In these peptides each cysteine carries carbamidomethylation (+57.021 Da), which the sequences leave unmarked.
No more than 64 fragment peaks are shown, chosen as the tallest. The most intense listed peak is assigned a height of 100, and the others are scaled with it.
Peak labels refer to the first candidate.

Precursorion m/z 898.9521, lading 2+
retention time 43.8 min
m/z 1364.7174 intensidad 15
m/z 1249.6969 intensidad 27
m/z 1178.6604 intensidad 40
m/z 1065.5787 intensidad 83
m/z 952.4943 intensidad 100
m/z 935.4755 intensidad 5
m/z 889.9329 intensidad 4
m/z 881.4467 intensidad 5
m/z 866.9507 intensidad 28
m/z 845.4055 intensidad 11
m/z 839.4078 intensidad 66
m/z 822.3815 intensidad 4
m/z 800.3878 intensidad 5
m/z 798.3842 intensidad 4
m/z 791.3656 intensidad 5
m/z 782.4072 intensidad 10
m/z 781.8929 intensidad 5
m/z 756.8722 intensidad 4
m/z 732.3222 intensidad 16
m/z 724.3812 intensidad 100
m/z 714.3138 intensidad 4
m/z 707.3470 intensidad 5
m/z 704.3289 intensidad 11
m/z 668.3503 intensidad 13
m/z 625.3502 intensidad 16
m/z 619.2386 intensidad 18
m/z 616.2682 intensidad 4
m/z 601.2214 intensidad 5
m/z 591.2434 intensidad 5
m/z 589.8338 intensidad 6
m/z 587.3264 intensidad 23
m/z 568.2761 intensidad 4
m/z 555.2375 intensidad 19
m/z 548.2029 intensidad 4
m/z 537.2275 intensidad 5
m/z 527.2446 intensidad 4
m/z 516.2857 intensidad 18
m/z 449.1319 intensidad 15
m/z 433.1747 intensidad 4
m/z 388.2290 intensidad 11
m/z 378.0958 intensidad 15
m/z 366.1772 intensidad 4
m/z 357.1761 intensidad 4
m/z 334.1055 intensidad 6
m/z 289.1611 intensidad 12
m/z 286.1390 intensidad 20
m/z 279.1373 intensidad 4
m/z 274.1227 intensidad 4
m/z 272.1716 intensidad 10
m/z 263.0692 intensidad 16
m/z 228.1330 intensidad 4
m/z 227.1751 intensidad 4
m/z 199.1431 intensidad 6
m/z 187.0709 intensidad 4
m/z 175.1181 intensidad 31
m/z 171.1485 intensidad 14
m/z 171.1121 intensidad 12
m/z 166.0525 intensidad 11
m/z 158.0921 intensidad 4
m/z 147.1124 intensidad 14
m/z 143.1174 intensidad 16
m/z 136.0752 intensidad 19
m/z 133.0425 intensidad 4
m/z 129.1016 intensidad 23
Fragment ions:
175.1181 → y1+
289.1611 → y2+
388.2290 → y3+
516.2857 → y4+
587.3264 → y5+
724.3812 → y6+
839.4078 → y7+
952.4943 → y8+
1065.5787 → y9+
1178.6604 → y10+
589.8338 → y10++
1249.6969 → y11+
625.3502 → y11++
1364.7174 → y12+
171.1121 → b2+
286.1390 → b3+
433.1747 → b4+
548.2029 → b5+
619.2386 → b6+
732.3222 → b7+
845.4055 → b8+
158.0921 → y1-NH3+
822.3815 → y7-NH3+
935.4755 → y8-NH3+
555.2375 → b6-CH4SO+
601.2214 → b6-H2O+
714.3138 → b7-H2O+
143.1174 → a2+
591.2434 → a6+
704.3289 → a7+
866.9507 → p-CH4SO++
187.0709 → int DA
227.1751 → int LI
228.1330 → int QV
263.0692 → int DM[Oxidation]
334.1055 → int M[Oxidation]DA
366.1772 → int IDH
378.0958 → int DM[Oxidation]D
449.1319 → int DM[Oxidation]DA
Call: GLDM[Oxidation]DALIIDHAQVNR [near certain]
Mods: oxidation on M4
Intensity explained: 81%
Cleavages seen: 14 of 15
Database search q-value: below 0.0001
Measured neutral mass: 1795.890 Da
Order not fixed by the main ion series: G1-L2

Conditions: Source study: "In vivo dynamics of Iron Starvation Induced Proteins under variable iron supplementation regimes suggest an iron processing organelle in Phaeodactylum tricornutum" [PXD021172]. The sample was taken from Phaeodactylum tricornutum. Experimental condition: material: cells. The protein sample was treated with trypsin for digestion. The spectra were recorded on Q Exactive Plus.